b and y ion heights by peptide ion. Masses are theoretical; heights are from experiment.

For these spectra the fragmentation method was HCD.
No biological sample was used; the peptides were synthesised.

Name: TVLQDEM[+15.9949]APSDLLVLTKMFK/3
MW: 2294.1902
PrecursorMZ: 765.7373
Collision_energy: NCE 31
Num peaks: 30
147.113 130 y1
201.123 999 b2
294.181 110 y2
314.207 180 b3
384.228 20 y6(2+)
425.222 100 y3
433.762 50 y7(2+)
442.266 50 b4
490.304 40 y8(2+)
546.846 10 y9(2+)
553.317 150 y4
557.293 10 b5
654.364 250 y5
696.402 360 y12(2+)
731.921 180 y13(2+)
767.448 400 y6
805.438 80 y14(2+)
833.371 20 b7
866.517 350 y7
869.960 100 y15(2+)
904.408 70 b8
927.473 390 y16(2+)
979.601 150 y8
991.502 120 y17(2+)
1048.044 200 y18(2+)
1092.685 70 y9
1203.520 40 b11
1207.712 20 y10
1391.797 360 y12
1462.834 60 y13

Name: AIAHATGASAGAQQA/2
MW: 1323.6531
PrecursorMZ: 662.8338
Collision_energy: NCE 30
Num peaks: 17
218.114 370 y2
256.166 70 b3
346.172 80 y3
417.209 50 y4
454.733 470 b11(2+)
464.262 100 b5
490.251 160 b12(2+)
554.281 160 b13(2+)
565.309 140 b6
618.310 350 b14(2+)
622.331 100 b7
693.368 250 b8
780.400 180 b9
851.437 180 b10
908.458 999 b11
979.496 689 b12
1107.554 749 b13

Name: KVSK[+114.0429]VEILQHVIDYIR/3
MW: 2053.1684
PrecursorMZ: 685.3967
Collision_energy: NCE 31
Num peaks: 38
175.119 200 y1
228.171 90 b2
288.203 40 y2
315.203 30 b3
393.229 40 b6(2+)
449.771 50 b7(2+)
451.266 380 y3
458.256 430 y7(2+)
506.313 40 b8(2+)
522.285 70 y8(2+)
557.341 50 b4
566.293 200 y4
570.343 80 b9(2+)
578.827 90 y9(2+)
635.369 110 y10(2+)
638.872 480 b10(2+)
656.409 80 b5
679.377 999 y5
688.406 310 b11(2+)
699.891 120 y11(2+)
744.948 50 b12(2+)
749.425 170 y12(2+)
778.446 609 y6
785.452 160 b6
802.462 250 b13(2+)
870.494 120 y13(2+)
883.994 40 b14(2+)
898.536 230 b7
914.010 609 y14(2+)
915.505 589 y7
940.536 30 b15(2+)
963.544 260 y15(2+)
1011.620 180 b8
1043.563 210 y8
1139.678 300 b9
1156.647 110 y9
1398.774 40 y11
1497.842 30 y12

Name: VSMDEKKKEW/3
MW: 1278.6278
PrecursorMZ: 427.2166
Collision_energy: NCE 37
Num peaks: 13
187.108 307 b2
205.097 960 y1
359.716 154 y5(2+)
424.237 346 y6(2+)
462.235 999 y3
481.751 730 y7(2+)
538.276 115 b9(2+)
547.271 500 y8(2+)
590.330 960 y4
590.787 768 y9(2+)
718.425 577 y5
847.467 384 y6
962.494 653 y7

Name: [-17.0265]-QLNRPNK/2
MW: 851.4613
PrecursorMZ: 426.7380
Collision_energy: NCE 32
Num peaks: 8
147.113 40 y1
225.123 120 b2
257.658 470 y4(2+)
261.156 110 y2
314.680 170 y5(2+)
339.166 180 b3
514.310 999 y4
628.353 110 y5

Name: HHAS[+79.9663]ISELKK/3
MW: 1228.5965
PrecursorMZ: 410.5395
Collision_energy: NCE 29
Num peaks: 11
138.066 50 b2(2+)
147.113 490 y1
194.650 80 y3(2+)
259.171 30 y4(2+)
275.125 689 b2
275.208 350 y2
302.687 190 y5(2+)
346.162 100 b3
388.292 440 y3
517.334 370 y4
604.366 999 y5

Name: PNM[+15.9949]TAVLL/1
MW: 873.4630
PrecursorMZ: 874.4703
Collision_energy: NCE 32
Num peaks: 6
212.103 350 b2
359.138 989 b3
460.186 450 b4
531.223 999 b5
630.292 839 b6
743.376 230 b7

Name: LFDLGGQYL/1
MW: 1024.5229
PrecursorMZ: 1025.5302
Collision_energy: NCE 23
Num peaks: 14
261.160 10 b2
295.165 80 y2
376.187 160 b3
423.224 90 y3
480.245 60 y4
489.271 90 b4
537.267 200 y5
546.292 140 b5
603.314 110 b6
650.351 200 y6
731.372 969 b7
765.378 210 y7
894.436 999 b8
912.446 40 y8

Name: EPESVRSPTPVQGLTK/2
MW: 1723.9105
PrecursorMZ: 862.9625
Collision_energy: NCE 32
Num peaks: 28
147.113 312 y1
227.103 31 b2
248.160 656 y2
361.245 94 y3
418.266 437 y4
546.325 187 y5
654.333 62 b12(2+)
682.844 156 b13(2+)
685.394 187 y13(2+)
698.347 125 b6
739.386 62 b14(2+)
742.446 375 y7
749.915 31 y14(2+)
785.379 62 b7
789.910 62 b15(2+)
798.441 999 y15(2+)
940.546 125 y9
983.479 312 b9
1027.578 125 y10
1179.600 375 b11
1183.679 94 y11
1282.748 31 y12
1307.659 250 b12
1364.680 219 b13
1369.780 31 y13
1477.765 187 b14
1498.822 31 y14
1578.812 62 b15

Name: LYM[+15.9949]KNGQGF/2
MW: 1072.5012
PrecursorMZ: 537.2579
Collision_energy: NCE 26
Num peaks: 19
166.086 110 y1
223.108 220 y2
277.155 320 b2
351.166 20 y3
399.184 80 y7(2+)
408.188 10 y4
424.190 110 b3
426.208 50 b7(2+)
454.718 60 b8(2+)
480.716 579 y8(2+)
522.231 40 y5
552.285 20 b4
650.326 290 y6
666.328 30 b5
723.349 30 b6
797.361 999 y7
851.408 150 b7
908.429 40 b8
960.424 190 y8

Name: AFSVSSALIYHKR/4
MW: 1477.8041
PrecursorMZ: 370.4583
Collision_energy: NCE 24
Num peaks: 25
147.429 20 y3(3+)
175.119 180 y1
219.113 240 b2
220.640 70 y3(2+)
277.173 20 y6(3+)
300.852 30 y7(3+)
302.172 290 y4(2+)
303.214 140 y2
306.145 210 b3
329.863 20 y8(3+)
358.714 589 y5(2+)
358.873 20 y9(3+)
405.213 50 b4
415.256 829 y6(2+)
440.273 360 y3
450.774 579 y7(2+)
494.290 519 y8(2+)
537.806 400 y9(2+)
579.277 20 b6
587.341 30 y10(2+)
603.336 999 y4
630.857 50 y11(2+)
716.420 440 y5
829.504 100 y6
900.541 30 y7

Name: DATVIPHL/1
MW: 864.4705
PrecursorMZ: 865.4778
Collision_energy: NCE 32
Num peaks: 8
187.071 10 b2
269.161 270 y2
288.119 170 b3
366.214 999 y3
387.187 170 b4
479.298 70 y4
500.271 20 b5
734.383 20 b7

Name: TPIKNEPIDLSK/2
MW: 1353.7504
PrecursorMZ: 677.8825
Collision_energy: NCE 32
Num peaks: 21
147.113 725 y1
199.108 693 b2
234.145 951 y2
312.192 451 b3
347.229 725 y3
440.287 129 b4
462.256 419 y4
504.772 193 b9(2+)
522.290 338 y9(2+)
554.330 129 b5
561.314 145 b10(2+)
578.832 193 y10(2+)
627.359 741 y11(2+)
672.393 999 y6
683.372 338 b6
801.435 435 y7
915.478 822 y8
1008.536 354 b9
1043.573 677 y9
1121.620 113 b10
1156.657 193 y10

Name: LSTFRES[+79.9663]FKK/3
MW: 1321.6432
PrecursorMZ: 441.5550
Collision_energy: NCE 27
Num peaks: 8
147.113 340 y1
201.123 250 b2
275.208 50 y2
422.276 60 y3
511.247 90 y7(2+)
561.771 569 y8(2+)
589.275 30 y4
605.287 999 y9(2+)